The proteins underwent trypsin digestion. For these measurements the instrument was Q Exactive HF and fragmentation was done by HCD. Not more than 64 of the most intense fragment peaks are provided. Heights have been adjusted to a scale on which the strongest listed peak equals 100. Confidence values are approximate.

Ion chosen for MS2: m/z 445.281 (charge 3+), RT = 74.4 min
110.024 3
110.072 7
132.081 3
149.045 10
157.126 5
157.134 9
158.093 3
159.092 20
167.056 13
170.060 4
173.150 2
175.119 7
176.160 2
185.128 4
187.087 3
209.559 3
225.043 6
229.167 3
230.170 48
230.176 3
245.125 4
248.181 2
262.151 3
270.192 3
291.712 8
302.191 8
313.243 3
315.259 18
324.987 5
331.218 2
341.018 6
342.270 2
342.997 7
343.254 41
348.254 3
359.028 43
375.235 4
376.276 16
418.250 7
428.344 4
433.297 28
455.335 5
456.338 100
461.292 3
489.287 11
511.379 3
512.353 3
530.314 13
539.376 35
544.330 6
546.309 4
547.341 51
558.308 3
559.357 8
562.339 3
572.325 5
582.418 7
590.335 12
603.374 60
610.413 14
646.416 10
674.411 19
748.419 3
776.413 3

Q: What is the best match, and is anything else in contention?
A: (tmt)-ILM(ox)AINGK(tmt)
Confidence in the match: 99%

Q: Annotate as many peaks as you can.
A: internal-AI-CO (157.134), internal-AI (185.128), whole tag (230.170), a1 (315.259), b1 (343.254), y1 (376.276), a2 (428.344), y2 (433.297), b2 (456.338), y3-NH3 (530.314), b3-CH4SO (539.376), y3 (547.341), b3 (603.374), b4-CH4SO (610.413), a4 (646.416), b4 (674.411)